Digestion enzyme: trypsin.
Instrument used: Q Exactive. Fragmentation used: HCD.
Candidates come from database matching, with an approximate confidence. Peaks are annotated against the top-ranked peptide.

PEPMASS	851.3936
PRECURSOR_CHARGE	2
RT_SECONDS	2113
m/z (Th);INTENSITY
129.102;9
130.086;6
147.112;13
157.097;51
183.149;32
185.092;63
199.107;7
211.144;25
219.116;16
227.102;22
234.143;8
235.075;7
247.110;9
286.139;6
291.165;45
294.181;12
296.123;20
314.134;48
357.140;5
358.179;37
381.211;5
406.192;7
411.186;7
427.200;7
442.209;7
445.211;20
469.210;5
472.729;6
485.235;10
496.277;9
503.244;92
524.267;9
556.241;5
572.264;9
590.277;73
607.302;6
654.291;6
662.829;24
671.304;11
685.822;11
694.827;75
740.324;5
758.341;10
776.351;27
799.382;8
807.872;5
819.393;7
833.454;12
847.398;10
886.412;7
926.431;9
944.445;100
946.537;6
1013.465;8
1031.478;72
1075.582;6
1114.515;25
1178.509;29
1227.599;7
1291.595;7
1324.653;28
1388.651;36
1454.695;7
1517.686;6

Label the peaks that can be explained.
  147.112 y1+ +K
  234.143 y2+ +S
  291.165 y3+ +G
  406.192 y4+ +D
  503.244 y5+ +P
  590.277 y6+ +S
  776.351 y7+ +W
  847.398 y8+ +A
  944.445 y9+ +P
  472.729 y9++
  1031.478 y10+ +S
  1178.509 y11+ +M[Oxidation]
  1291.595 y12+ +L
  1388.651 y13+ +P
  694.827 y13++
  1517.686 y14+ +E
  807.872 y15++ +P
  185.092 b2+ +SP
  314.134 b3+ +E
  411.186 b4+ +P
  524.267 b5+ +L
  671.304 b6+ +M[Oxidation]
  758.341 b7+ +S
  926.431 b9+ +PA
  129.102 y1-H2O+
  130.086 y1-NH3+
  485.235 y5-H2O+
  572.264 y6-H2O+
  1013.465 y10-H2O+
  1114.515 y11-CH4SO+
  1227.599 y12-CH4SO+
  1324.653 y13-CH4SO+
  662.829 y13-CH4SO++
  685.822 y13-H2O++
  296.123 b3-H2O+
  740.324 b7-H2O+
  157.097 a2+
  286.139 a3+
  496.277 a5+
  819.393 parent-CH4SO++
  183.149 PL-CO internal
  199.107 PE-CO internal
  211.144 PL internal
  227.102 PE internal
  235.075 M[Oxidation]S internal
  357.140 SPDG internal
  358.179 PLM[Oxidation] internal
  442.209 SPAW internal
  445.211 PLM[Oxidation]S internal

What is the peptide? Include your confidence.
SPEPLM[Oxidation]SPAWSPDGSK [0.99]

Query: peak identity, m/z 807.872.
The peak at m/z 807.872 is assigned to y15++, which represents the last 15 residues (PEPLMSPAWSPDGSK), charge 2+.

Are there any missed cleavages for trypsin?
The peptide contains none.